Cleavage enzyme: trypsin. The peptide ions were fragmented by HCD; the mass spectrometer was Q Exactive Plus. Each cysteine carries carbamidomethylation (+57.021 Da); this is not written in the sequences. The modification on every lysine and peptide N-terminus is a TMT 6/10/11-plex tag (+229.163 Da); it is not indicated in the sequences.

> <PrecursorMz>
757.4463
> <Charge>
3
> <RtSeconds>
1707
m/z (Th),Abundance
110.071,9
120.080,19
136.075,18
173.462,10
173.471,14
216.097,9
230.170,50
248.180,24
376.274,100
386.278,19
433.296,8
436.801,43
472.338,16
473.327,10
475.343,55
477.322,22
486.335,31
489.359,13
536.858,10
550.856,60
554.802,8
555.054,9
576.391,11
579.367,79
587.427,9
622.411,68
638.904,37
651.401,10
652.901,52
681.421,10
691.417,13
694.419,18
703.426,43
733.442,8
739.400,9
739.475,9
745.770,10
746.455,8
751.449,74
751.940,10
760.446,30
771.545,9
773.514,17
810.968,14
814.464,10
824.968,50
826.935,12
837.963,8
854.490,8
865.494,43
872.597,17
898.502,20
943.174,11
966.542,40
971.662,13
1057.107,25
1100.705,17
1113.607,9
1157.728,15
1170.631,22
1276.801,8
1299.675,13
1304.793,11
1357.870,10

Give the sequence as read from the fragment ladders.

A neutral mass of 2269.317 Da follows from the precursor at m/z 757.4463 with charge 3+.

Take water plus a proton (19.018) as the start and read the y series from the C-terminus:
y1 376.274: +357.256 = K(+229.16)
y2 475.343: +99.069 = V
y3 622.411: +147.068 = F
y4 751.449: +129.038 = E
y5 865.494: +114.045 = N
y6 966.542: +101.048 = T
y7 1113.607: +147.065 = F
y8 1170.631: +57.024 = G
y9 1299.675: +129.044 = E
Delta (MH+ - last y): 970.65 = an unresolved gap

b fragments, read from the N-terminus, starting with one proton (1.007):
b1 587.427: +586.420 = K(+229.16) with the terminal +229.16
b3 771.545: +184.118 = possibly A + L/I (order not shown)
b4 872.597: +101.052 = T
b5 971.662: +99.065 = V
b6 1100.705: +129.043 = E
b7 1157.728: +57.023 = G
b8 1304.793: +147.065 = F

From these steps alone: K<184.118>TVEGFTNEFVK.

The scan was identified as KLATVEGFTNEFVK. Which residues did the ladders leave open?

184.118 Da is LA, whose residues add up to 184.121.
Total: 2269.329 Da calculated, 2269.317 Da from the precursor.

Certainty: high
Interpreted peaks: 376.274: y(1)+, 475.343: y(2)+, 622.411: y(3)+, 751.449: y(4)+, 865.494: y(5)+, 966.542: y(6)+, 1113.607: y(7)+, 1170.631: y(8)+, 1299.675: y(9)+, 587.427: b(1)+, 771.545: b(3)+, 386.278: b(3)++, 872.597: b(4)+, 436.801: b(4)++, 971.662: b(5)+, 486.335: b(5)++, 1100.705: b(6)+, 550.856: b(6)++, 1157.728: b(7)+, 579.367: b(7)++, 1304.793: b(8)+, 652.901: b(8)++, 703.426: b(9)++, 760.446: b(10)++, 824.968: b(11)++, 898.502: b(12)++, 733.442: y(4)-H2O+, 694.419: b(9)-H2O++, 1276.801: a(8)+, 216.097: internal TN, 120.080: imm(F), 230.170: intact tag